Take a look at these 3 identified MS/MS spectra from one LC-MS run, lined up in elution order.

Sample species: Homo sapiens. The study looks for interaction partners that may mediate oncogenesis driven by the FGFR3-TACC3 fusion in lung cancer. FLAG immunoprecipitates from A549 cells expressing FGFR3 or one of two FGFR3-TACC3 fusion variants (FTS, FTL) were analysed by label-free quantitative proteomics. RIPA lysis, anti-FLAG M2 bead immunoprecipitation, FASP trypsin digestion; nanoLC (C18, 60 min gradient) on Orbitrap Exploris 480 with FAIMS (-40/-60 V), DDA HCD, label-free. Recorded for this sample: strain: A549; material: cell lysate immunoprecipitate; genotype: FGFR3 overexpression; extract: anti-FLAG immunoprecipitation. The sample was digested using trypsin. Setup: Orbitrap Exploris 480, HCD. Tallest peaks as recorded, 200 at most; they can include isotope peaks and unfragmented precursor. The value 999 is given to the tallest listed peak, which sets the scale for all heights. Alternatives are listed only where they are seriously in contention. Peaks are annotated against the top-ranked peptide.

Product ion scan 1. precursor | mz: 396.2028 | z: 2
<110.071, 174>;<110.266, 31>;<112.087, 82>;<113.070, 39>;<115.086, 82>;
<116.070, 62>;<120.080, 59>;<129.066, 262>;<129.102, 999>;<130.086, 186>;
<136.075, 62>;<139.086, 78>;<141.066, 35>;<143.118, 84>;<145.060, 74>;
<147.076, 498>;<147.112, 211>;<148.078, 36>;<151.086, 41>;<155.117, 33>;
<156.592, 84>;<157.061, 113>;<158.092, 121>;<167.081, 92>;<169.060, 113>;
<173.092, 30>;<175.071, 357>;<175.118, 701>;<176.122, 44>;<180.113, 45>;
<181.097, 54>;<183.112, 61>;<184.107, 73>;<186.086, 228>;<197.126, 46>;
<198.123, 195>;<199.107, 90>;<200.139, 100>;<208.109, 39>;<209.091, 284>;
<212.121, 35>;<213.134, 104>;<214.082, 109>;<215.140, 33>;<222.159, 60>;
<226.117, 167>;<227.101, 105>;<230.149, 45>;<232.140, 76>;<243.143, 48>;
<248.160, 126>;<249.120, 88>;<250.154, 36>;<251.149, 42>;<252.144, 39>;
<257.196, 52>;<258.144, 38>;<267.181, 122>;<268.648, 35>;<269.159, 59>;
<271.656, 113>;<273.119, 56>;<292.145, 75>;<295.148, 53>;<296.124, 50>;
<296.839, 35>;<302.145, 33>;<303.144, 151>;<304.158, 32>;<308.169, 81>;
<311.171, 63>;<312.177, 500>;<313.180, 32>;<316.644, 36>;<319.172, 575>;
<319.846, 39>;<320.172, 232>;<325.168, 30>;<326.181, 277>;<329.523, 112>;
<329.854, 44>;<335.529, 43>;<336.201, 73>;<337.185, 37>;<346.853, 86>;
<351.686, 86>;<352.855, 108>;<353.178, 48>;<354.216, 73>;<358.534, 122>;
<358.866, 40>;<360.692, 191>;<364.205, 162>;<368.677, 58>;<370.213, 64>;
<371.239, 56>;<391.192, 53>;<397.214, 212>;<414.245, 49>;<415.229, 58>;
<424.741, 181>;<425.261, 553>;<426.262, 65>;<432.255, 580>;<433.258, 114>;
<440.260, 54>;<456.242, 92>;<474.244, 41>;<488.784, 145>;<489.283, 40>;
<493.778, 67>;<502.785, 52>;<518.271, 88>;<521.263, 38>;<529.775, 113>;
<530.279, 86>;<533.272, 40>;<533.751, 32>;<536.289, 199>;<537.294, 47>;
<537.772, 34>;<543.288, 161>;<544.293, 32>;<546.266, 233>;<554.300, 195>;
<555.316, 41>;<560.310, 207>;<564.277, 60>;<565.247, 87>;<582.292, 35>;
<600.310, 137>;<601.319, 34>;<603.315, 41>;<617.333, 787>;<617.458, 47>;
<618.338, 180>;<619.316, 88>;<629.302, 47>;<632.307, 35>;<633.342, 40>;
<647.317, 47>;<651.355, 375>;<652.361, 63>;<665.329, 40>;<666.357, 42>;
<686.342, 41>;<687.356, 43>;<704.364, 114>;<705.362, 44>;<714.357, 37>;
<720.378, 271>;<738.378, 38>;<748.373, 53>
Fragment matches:
175.118,y1
232.140,y2
319.172,y3
432.255,y4
560.310,y5
617.333,y6
704.364,y7
175.071,b2
158.092,y1-NH3
302.145,y3-NH3
414.245,y4-H2O
415.229,y4-NH3
543.288,y5-NH3
271.656,y5-H2O++
600.310,y6-NH3
157.061,b2-H2O
214.082,b3-H2O
147.076,a2
258.144,internal LSG
273.119,internal SGQ
112.087,imm R-NH3
148.078,a2 13C
176.122,y1 13C
320.172,y3 13C
433.258,y4 13C
544.293,y5-NH3 13C
618.338,y6 13C
705.362,y7 13C
Call: SSGQLSGR
Probability correct: 99%
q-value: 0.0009
Source protein: NHS-like protein 3 (NHSL3, Q9P206)
Measured neutral mass: 790.391 Da

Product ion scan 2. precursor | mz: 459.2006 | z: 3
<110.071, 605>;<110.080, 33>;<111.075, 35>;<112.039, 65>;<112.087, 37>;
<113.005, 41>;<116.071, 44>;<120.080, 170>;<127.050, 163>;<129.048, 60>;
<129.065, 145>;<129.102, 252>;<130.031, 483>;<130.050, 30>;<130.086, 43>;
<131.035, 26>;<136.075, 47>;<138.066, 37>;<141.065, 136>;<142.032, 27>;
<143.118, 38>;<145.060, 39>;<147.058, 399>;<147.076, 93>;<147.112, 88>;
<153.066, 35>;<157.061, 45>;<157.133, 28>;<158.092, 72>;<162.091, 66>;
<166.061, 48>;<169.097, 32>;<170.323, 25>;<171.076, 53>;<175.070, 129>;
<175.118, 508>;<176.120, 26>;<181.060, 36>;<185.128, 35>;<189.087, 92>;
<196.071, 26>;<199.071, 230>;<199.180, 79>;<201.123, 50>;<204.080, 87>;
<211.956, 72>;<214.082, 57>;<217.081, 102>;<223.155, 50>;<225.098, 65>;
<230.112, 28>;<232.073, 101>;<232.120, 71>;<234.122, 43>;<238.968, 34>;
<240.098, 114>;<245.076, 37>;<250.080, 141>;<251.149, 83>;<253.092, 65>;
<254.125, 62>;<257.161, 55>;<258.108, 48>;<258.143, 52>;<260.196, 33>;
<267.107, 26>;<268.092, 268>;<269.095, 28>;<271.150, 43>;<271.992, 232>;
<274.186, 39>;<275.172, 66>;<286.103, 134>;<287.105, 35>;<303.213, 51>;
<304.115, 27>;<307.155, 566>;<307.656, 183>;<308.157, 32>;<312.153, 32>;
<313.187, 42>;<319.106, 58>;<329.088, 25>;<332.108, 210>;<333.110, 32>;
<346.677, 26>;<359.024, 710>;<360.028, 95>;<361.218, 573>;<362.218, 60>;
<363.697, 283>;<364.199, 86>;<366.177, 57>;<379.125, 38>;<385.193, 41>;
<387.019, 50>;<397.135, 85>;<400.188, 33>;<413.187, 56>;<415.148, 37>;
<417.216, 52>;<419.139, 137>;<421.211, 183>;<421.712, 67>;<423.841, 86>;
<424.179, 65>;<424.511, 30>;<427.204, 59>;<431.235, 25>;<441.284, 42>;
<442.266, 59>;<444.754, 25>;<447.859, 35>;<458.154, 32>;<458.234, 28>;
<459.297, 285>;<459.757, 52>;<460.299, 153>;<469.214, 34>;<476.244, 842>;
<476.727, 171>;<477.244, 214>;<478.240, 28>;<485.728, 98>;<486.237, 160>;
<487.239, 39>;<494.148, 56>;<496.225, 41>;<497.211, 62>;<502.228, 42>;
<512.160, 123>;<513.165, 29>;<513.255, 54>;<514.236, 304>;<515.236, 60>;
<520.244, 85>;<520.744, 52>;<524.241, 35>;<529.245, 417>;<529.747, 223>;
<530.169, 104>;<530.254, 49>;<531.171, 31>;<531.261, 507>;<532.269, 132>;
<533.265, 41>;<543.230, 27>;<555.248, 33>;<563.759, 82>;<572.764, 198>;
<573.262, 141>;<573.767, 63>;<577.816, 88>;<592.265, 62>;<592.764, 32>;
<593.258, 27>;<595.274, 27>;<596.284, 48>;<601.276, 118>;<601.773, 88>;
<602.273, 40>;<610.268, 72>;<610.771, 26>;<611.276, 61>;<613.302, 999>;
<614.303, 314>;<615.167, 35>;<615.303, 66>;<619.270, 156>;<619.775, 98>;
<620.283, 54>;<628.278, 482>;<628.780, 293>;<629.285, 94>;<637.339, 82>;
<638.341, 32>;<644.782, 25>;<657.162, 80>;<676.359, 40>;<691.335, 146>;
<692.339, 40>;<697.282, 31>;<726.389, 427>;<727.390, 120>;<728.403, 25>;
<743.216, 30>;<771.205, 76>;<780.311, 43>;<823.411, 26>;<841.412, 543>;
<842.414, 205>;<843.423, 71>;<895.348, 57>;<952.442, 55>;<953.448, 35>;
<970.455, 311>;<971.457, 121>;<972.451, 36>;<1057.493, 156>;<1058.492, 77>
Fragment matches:
175.118,y1
274.186,y2
361.218,y3
476.244,y4
613.302,y5
307.155,y5++
726.389,y6
363.697,y6++
841.412,y7
421.211,y7++
970.455,y8
485.728,y8++
1057.493,y9
529.245,y9++
572.764,y10++
601.276,y11++
232.073,b2
319.106,b3
158.092,y1-NH3
257.161,y2-NH3
458.234,y4-H2O
230.112,y4-NH3++
952.442,y8-H2O
476.727,y8-H2O++
520.244,y9-H2O++
563.759,y10-H2O++
592.265,y11-H2O++
147.058,a1
204.080,a2
127.050,internal GS-H2O
145.060,internal GS
147.076,internal SS-CO
157.061,internal SS-H2O
175.070,internal SS
189.087,internal SE-CO
199.071,internal SE-H2O
217.081,internal SE
223.155,internal LH-CO
225.098,internal HD-CO
245.076,internal ED
251.149,internal LH
253.092,internal HD
286.103,internal SSE-H2O
304.115,internal SSE
332.108,internal SED
366.177,internal DLH
419.139,internal SSED
110.071,imm H
112.087,imm R-NH3
111.075,imm H 13C
176.120,y1 13C
287.105,internal SSE-H2O 13C
307.656,y5++ 13C
308.157,y5++ 13C2
333.110,internal SED 13C
362.218,y3 13C
364.199,y6++ 13C
421.712,y7++ 13C
477.244,y4 13C
520.744,y9-H2O++ 13C
529.747,y9++ 13C
573.262,y10++ 13C
573.767,y10++ 13C2
592.764,y11-H2O++ 13C
601.773,y11++ 13C
602.273,y11++ 13C2
614.303,y5 13C
615.303,y5 13C2
727.390,y6 13C
842.414,y7 13C
843.423,y7 13C2
953.448,y8-H2O 13C
971.457,y8 13C
1058.492,y9 13C
Call: C[+71.0371]GSSEDLHDSVR
Probability correct: 90%
Source protein: Hepatoma-derived growth factor-related protein 2 (HDGFL2, Q7Z4V5)
Measured neutral mass: 1374.580 Da

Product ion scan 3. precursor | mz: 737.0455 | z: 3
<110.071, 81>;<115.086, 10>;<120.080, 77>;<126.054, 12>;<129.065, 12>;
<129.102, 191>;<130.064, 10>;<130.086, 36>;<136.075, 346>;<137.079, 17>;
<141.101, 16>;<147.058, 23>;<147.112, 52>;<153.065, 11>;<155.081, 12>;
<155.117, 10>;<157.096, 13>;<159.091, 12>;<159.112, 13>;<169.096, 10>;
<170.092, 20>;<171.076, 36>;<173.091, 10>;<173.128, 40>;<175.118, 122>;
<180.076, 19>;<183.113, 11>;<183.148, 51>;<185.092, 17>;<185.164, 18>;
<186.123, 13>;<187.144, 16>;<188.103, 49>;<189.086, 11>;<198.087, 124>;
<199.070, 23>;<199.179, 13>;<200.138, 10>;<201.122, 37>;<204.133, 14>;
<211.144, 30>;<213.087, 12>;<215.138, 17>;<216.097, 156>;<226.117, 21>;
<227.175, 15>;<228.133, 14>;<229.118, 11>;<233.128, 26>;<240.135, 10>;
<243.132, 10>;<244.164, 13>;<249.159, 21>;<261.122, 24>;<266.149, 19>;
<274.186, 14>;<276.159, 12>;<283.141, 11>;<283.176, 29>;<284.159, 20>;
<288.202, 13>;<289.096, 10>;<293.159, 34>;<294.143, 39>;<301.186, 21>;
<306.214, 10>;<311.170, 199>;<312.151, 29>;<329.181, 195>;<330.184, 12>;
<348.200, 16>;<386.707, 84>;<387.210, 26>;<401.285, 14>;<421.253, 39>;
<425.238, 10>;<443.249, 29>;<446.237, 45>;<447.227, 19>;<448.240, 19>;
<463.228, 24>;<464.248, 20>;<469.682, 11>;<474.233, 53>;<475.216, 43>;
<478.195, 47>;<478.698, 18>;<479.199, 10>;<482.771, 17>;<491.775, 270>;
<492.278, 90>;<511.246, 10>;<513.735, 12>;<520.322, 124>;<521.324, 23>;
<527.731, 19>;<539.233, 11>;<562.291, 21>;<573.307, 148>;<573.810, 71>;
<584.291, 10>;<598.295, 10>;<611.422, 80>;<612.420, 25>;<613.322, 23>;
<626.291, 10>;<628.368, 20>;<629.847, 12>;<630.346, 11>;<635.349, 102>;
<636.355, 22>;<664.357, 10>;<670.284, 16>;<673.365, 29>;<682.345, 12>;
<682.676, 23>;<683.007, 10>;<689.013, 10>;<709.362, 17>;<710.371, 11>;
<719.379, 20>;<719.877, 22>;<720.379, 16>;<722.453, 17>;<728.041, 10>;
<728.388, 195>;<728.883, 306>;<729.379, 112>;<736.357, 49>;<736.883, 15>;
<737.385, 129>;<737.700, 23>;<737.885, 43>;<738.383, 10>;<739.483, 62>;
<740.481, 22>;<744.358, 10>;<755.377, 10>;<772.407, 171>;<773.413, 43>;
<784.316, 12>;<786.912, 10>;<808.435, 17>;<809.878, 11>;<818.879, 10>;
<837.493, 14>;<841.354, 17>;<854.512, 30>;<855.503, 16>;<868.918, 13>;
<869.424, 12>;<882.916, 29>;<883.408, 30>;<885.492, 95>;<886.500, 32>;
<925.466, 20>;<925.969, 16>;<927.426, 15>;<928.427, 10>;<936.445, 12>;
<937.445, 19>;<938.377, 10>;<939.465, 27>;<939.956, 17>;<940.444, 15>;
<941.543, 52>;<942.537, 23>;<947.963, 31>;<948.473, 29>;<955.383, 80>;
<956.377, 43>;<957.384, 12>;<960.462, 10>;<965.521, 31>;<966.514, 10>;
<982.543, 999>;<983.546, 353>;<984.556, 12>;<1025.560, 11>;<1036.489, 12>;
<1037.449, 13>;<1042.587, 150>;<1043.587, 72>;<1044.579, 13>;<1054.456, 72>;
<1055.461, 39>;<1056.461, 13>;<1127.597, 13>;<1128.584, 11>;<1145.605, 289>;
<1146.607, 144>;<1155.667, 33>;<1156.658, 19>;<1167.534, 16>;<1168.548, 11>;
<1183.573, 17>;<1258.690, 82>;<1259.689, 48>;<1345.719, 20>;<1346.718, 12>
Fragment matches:
175.118,y1
288.202,y2
401.285,y3
611.422,y5
306.214,y5++
739.483,y6
854.512,y7
941.543,y8
1042.587,y9
1155.667,y10
289.096,b2
539.233,b4
670.284,b5
784.316,b6
841.354,b7
955.383,b8
478.195,b8++
1054.456,b9
527.731,b9++
1167.534,b10
722.453,y6-NH3
837.493,y7-NH3
1025.560,y9-NH3
261.122,b4-H2O++
469.682,b8-NH3++
626.291,b11-NH3++
147.058,a1
511.246,a4
110.071,imm H
478.698,b8++ 13C
479.199,b8++ 13C2
740.481,y6 13C
1043.587,y9 13C
1055.461,b9 13C
1056.461,b9 13C2
Call: C[+71.0371]NLHMNGNVITSDQPILLR
Probability correct: 90%
Source protein: Polymerase delta-interacting protein 3 (POLDIP3, Q9BY77)
Measured neutral mass: 2208.115 Da